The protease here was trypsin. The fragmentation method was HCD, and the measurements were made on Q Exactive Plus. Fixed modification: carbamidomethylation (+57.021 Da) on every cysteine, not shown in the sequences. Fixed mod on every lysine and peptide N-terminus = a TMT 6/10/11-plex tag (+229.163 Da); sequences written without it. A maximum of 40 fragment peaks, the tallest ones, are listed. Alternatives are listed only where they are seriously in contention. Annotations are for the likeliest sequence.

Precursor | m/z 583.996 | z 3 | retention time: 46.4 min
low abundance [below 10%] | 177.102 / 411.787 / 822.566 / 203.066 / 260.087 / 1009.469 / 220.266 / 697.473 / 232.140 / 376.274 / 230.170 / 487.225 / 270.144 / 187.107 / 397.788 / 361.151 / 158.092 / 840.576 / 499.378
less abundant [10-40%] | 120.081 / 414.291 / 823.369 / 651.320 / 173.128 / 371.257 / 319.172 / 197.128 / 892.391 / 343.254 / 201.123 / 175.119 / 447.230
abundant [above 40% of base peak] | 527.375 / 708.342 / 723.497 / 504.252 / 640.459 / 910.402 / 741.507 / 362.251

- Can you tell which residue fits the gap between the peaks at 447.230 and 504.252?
  For a gap of 57.022, the match is glycine (G), with residue mass 57.021.

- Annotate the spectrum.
  175.12 (y(1) +R); 232.14 (y(2) +G); 319.17 (y(3) +S); 447.23 (y(4) +Q); 504.25 (y(5) +G); 651.32 (y(6) +F); 708.34 (y(7) +G); 823.37 (y(8) +D); 910.40 (y(9) +S); 1009.47 (y(10) +V); 343.25 (b(1) +I); 414.29 (b(2) +A); 527.38 (b(3) +I); 640.46 (b(4) +I); 741.51 (b(5) +T); 840.58 (b(6) +V); 158.09 (y(1)-NH3); 487.23 (y(5)-NH3); 892.39 (y(9)-H2O); 723.50 (b(5)-H2O); 822.57 (b(6)-H2O); 499.38 (a(3)); 173.13 (internal TV-CO); 187.11 (internal VS); 201.12 (internal TV); 203.07 (internal SD); 260.09 (internal SDG); 120.08 (imm. F); 230.17 (cleaved tag)

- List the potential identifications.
  IAIITVSDGFGQSGR
Est. probability: 99%

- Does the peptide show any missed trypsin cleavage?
  It has none.